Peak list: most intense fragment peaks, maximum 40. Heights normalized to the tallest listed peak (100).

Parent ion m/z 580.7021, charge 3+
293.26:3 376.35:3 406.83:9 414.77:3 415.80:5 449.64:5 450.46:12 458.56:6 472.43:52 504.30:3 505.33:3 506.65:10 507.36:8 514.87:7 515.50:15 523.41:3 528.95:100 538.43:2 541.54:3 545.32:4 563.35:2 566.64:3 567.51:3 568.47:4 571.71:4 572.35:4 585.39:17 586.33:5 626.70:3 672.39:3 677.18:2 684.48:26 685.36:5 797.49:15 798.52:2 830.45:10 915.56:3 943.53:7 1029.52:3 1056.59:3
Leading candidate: [+229.1629]-SEILSAILVPLTVR
ID confidence: very likely
Competing matches: none in contention
PTMs: a TMT 6/10/11-plex tag on the N-terminus | Molecular formula: C77[13C]4H143N18[15N]O22 | Calculated mass: 1739.0760 Da | Precursor error: +4.9 ppm | Share of listed intensity explained: 65% | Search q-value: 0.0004 | Source protein: Alpha-ketoglutarate-dependent dioxygenase FTO (Fto, Q8BGW1) | Organism: Mus musculus | Residues whose order the peaks leave open: S1-L4, S5-A6, P10-R14
Ion assignments:
y5^2+	293.26
b7^2+	472.43
b8^2+	528.95
y5	585.39
y5 13C	586.33
b4	672.39
y6	684.48
y6 13C	685.36
y7	797.49
y7 13C	798.52
b6	830.45
b7	943.53
b8	1056.59

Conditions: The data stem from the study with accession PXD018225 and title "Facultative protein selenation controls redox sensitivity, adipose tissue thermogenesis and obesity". Material from Mus musculus was analysed. The peptides come from proteins digested with trypsin. Setup: LTQ Orbitrap Velos, CID. Low-resolution MS/MS; allow 0.5 m/z on fragment masses.